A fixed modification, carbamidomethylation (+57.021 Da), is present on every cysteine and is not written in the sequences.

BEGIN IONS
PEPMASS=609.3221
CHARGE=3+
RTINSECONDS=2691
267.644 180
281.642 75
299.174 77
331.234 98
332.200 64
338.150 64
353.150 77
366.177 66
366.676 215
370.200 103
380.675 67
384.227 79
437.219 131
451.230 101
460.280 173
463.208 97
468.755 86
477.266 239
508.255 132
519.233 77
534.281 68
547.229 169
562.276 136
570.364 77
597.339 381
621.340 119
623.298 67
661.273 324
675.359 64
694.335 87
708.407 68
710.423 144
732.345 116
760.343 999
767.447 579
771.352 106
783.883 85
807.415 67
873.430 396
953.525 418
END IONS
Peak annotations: 331.234 -> y3, 460.280 -> y4, 597.339 -> y5, 299.174 -> y5++, 710.423 -> y6, 767.447 -> y7, 384.227 -> y7++, 953.525 -> y8, 477.266 -> y8++, 353.150 -> b4, 547.229 -> b6, 661.273 -> b7, 760.343 -> b8, 380.675 -> b8++, 873.430 -> b9, 437.219 -> b9++, 783.883 -> b15++, 468.755 -> y8-NH3++, 519.233 -> a6, 732.345 -> a8, 338.150 -> int. HEA, 451.230 -> int. LHEA, 463.208 -> int. PGGHN, 562.276 -> int. PGGHNV
Sequences that fit:
* [Gln->pyro-Glu]-QSPGGHNVIWGLHEAIK, 0.99
PTMs: cyclisation to pyroglutamate on the N-terminus; Calculated mass: 1824.9271 Da; Intensity explained: 77%; Cleavages seen: 11 of 16; Protein: Pyrophosphate--fructose 6-phosphate 1-phosphotransferase subunit alpha (LOC123401179, F2DCT3)

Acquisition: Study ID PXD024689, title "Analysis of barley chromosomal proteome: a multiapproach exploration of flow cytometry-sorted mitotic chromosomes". Species of origin: Hordeum vulgare. Digestion of the proteins employed trypsin. Acquired on maXis.